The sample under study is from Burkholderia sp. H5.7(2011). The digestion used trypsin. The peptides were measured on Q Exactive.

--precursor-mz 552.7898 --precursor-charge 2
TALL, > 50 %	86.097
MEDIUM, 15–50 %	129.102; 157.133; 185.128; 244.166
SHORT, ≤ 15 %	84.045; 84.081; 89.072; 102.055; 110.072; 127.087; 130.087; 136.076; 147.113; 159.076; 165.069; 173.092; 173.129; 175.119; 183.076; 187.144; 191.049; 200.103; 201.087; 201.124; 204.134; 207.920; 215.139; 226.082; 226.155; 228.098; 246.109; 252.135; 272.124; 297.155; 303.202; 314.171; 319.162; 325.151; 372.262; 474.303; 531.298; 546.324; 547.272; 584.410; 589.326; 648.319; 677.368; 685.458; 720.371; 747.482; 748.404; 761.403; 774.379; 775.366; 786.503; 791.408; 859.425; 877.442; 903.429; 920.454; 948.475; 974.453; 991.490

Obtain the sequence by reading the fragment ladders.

Precursor at m/z 552.7898 and 2+, hence neutral mass 1103.565 Da.

y series, C-terminal residue first, counted from water plus a proton (19.018):
y1 147.113: +128.095 = K
y2 204.134: +57.021 = G
y3 303.202: +99.068 = V
y4 474.303: +171.101 = K(+43.01)
y5 589.326: +115.023 = D
y6 720.371: +131.045 = M
y7 791.408: +71.037 = A
y8 920.454: +129.046 = E
y9 991.490: +71.036 = A
The gap from the last y ion to the whole peptide (MH+) is 113.08, which corresponds to L/I

b series from the N-terminal end, starting value H+ (1.007):
b2 185.128: +184.121 = a gap that could be A + L/I
b3 314.171: +129.043 = E

The assignment is IAEAMDK[+43.0058]VGK, and calculation gives its mass as 1103.564 Da. Note that the steps do not separate L from I.

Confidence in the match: 0.90
Labelled peaks: 147.113 (y1), 204.134 (y2), 303.202 (y3), 474.303 (y4), 589.326 (y5), 720.371 (y6), 791.408 (y7), 920.454 (y8), 991.490 (y9), 185.128 (b2), 314.171 (b3), 129.102 (y1-H2O), 130.087 (y1-NH3), 774.379 (y7-NH3), 903.429 (y8-NH3), 974.453 (y9-NH3), 157.133 (a2), 173.092 (int. AE-CO), 183.076 (int. AE-H2O), 201.087 (int. AE), 272.124 (int. AEA), 84.045 (E-H2O immonium), 84.081 (K-NH3 immonium), 86.097 (L/I immonium), 102.055 (E immonium)